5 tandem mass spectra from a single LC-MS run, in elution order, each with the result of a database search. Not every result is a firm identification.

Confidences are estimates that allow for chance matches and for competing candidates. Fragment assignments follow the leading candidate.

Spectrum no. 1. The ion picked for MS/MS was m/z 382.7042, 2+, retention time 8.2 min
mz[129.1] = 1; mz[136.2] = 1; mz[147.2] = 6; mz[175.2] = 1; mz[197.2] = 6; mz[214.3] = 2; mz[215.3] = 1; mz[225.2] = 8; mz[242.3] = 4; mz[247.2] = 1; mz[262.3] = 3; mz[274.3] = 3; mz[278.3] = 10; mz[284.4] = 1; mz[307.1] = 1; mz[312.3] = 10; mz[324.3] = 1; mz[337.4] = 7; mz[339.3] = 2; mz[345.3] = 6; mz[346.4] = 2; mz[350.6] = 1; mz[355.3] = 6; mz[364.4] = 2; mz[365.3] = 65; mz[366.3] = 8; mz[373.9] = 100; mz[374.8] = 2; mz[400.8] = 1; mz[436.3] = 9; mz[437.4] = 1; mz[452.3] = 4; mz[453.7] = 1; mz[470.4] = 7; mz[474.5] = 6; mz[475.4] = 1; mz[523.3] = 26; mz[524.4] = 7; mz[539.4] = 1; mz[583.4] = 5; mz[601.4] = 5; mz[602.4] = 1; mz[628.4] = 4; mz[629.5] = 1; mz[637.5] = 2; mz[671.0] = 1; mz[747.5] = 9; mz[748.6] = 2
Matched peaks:
ion	m/z
y1	147.2
b2-NH3	225.2
b2	242.3
y5++	262.3
y2	278.3
b3-NH3	312.3
y3	365.3
y3 13C	366.3
parent-H2O++	373.9
y4	436.3
y4 13C	437.4
b5-NH3	470.4
y5	523.3
y5 13C	524.4
b6-NH3	601.4
b6-NH3 13C	602.4
Putative IDs:
- QLSASMK, 80%

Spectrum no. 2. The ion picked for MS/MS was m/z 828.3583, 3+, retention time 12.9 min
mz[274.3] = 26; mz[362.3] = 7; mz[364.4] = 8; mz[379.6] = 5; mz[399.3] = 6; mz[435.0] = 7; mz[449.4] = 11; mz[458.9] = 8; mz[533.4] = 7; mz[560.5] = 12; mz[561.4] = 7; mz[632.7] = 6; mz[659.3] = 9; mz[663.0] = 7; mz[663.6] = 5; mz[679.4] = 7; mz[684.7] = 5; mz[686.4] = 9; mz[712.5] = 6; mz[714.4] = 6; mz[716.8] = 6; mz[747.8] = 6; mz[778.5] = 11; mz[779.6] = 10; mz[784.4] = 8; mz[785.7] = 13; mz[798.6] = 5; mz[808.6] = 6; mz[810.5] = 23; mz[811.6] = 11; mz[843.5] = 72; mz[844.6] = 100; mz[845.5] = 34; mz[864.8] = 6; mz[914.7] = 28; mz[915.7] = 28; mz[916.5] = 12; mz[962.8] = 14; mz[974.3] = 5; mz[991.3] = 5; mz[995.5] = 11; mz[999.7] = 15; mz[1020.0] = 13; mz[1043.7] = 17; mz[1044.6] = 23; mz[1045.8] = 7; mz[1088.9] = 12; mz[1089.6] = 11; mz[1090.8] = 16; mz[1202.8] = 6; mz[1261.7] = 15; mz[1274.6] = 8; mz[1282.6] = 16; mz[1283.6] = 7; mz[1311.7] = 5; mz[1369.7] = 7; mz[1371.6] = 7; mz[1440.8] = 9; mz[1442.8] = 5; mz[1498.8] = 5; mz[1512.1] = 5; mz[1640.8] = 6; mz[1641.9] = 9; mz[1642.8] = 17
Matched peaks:
ion	m/z
y2	274.3
b3-H2O	362.3
a4	449.4
y5	560.5
b6	778.5
b14++	785.7
y8	843.5
y17-H2O++	844.6
y9	914.7
b18++	962.8
b8	995.5
y10	1043.7
b11	1282.6
b11 13C	1283.6
b12	1369.7
b13	1440.8
b15	1640.8
Putative IDs:
- HLEPWDGC[+57.0215]DGDSAEAPSVNGDVR, 99%
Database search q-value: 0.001

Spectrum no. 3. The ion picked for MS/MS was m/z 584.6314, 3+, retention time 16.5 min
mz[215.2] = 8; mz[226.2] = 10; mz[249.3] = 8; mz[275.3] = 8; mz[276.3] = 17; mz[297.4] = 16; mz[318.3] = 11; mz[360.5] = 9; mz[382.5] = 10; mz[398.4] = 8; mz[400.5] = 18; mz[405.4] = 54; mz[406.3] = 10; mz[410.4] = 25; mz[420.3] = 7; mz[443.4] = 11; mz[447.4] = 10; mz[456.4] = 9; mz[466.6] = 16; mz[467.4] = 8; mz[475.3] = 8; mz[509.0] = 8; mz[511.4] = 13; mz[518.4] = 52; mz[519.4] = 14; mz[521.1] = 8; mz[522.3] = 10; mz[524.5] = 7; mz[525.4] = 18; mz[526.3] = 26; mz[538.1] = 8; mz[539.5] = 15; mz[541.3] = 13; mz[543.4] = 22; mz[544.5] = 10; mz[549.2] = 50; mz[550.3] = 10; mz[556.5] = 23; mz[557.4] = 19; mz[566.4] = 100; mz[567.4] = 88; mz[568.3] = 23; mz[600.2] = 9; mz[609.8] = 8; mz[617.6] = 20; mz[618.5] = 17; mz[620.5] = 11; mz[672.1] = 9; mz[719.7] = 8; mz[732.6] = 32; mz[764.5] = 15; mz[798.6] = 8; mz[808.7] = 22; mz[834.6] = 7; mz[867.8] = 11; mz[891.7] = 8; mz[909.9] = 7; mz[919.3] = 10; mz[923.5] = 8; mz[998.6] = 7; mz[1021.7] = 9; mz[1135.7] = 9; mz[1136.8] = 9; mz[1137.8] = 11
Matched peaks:
ion	m/z
b3	226.2
y2	276.3
b4	297.4
y3	405.4
y3 13C	406.3
b5	410.4
y4	518.4
y4 13C	519.4
y11++	672.1
y12-H2O++	719.7
y6	732.6
b11	1135.7
Putative IDs:
- GPAALADHWTDVIETR, 90%
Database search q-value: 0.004

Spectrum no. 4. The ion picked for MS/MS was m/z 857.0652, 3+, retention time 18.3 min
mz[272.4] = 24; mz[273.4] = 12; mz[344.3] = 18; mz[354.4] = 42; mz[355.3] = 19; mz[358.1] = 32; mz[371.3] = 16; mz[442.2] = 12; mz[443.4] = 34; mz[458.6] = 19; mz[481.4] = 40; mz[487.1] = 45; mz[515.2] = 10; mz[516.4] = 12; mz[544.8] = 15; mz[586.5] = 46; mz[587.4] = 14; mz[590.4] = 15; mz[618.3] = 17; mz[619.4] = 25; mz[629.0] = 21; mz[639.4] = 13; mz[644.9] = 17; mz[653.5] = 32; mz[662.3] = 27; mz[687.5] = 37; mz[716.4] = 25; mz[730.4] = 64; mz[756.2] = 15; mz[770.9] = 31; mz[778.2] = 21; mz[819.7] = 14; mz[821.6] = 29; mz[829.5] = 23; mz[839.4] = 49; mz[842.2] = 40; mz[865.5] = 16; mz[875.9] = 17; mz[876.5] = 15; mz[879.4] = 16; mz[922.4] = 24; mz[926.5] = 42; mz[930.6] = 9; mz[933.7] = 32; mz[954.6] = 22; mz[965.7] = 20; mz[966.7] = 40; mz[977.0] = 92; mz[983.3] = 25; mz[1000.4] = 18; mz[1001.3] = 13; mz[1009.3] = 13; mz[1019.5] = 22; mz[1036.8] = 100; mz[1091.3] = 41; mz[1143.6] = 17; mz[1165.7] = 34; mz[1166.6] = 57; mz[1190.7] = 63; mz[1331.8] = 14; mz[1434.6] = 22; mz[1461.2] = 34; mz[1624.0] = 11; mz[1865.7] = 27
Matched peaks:
ion	m/z
y2	272.4
y7++	344.3
b3	358.1
y4	458.6
y5	515.2
y6	586.5
y6 13C	587.4
a5	590.4
b5	618.3
y7	687.5
b8	965.7
y11	1019.5
b9	1036.8
b10	1165.7
Putative IDs:
- DNQLFSFLAEGEQAGSTSTAGDAPR, 95%
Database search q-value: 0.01

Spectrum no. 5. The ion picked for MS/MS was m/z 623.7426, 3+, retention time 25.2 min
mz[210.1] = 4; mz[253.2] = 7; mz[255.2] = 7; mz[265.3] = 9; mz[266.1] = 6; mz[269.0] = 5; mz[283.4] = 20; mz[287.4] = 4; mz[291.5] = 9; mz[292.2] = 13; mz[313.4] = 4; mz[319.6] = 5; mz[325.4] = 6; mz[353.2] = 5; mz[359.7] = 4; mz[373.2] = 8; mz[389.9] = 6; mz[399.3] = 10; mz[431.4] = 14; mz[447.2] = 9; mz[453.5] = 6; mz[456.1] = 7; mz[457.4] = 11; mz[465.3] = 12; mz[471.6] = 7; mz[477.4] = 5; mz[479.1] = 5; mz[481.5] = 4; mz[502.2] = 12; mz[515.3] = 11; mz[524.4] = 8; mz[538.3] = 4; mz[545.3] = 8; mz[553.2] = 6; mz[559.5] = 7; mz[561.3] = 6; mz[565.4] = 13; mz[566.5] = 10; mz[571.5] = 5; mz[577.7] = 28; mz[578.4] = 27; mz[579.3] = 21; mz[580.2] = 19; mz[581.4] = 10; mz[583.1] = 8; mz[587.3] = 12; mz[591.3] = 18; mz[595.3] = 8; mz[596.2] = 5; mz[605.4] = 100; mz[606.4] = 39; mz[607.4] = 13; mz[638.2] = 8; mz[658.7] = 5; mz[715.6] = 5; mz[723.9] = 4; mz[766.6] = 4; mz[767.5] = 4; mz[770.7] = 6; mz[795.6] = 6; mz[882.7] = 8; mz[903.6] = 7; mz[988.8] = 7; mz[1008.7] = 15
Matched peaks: no ion series assigned
Putative IDs: no peptide assigned

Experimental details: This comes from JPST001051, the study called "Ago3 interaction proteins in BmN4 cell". Taxonomy: Bombyx mori. BmN4 lysate in Co-IP buffer with or without EDTA; anti-Ago3 antibody crosslinked to Protein G Dynabeads; SDS elution; nanoLC-MS/MS on LTQ Orbitrap Velos, positive mode, CID; Sequest HT search against UniProt Bombyx mori. Sample details: strain: BmN4; material: cell lysate; extract: anti-Ago3 immunoprecipitate. Proteolysis: trypsin. MS instrument: LTQ Orbitrap Velos | fragmentation: CID. MS2 resolution: low (0.5 m/z tolerance).